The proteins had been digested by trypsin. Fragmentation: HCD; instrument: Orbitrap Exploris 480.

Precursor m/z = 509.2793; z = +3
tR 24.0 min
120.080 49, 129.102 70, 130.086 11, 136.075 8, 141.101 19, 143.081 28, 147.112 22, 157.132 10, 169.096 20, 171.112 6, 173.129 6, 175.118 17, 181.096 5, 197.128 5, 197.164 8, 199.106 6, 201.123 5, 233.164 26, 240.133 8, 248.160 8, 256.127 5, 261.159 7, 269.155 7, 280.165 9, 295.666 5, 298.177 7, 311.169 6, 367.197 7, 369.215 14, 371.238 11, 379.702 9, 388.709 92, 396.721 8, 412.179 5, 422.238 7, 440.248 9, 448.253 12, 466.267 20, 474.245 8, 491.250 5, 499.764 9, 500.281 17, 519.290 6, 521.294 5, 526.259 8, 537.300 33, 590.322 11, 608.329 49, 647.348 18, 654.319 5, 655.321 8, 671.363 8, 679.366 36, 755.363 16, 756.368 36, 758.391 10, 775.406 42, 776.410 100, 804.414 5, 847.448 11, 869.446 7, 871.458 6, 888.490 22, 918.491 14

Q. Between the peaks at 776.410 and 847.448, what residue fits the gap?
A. That is a gap of 71.038, so it matches alanine (A) (residue mass 71.037).

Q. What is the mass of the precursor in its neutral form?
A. That works out to 1524.816 Da: (m/z − 1.00728) × 3.

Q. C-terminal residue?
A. Lysine, symbol K.

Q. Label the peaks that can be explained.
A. 129.102 y1-H2O | 130.086 y1-NH3 | 141.101 int. AP-CO | 143.081 b2 | 147.112 y1 | 169.096 int. AP | 171.112 int. VA | 173.129 int. TV-CO | 181.096 int. PT-H2O | 199.106 int. PT | 201.123 int. TV | 240.133 b3 | 248.160 y2 | 256.127 int. PAS | 280.165 int. PTV-H2O | 298.177 int. PTV | 311.169 b4 | 367.197 int. PAPT | 379.702 y8-H2O²⁺ | 388.709 y8²⁺ | 440.248 int. PTVAA | 466.267 int. PAPTV | 500.281 y11-H2O²⁺ | 521.294 y5 | 537.300 int. PAPTVA | 590.322 b7-H2O | 608.329 b7 | 679.366 b8 | 758.391 y8-H2O | 776.410 y8 | 847.448 y9 | 918.491 b11

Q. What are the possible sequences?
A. AAPAPTVAAPASSSVTK
Estimated confidence: 0.99

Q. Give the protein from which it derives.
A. CUE domain-containing protein (CELE_Y71F9AL.9, Q9N4I3), residues 98 to 114.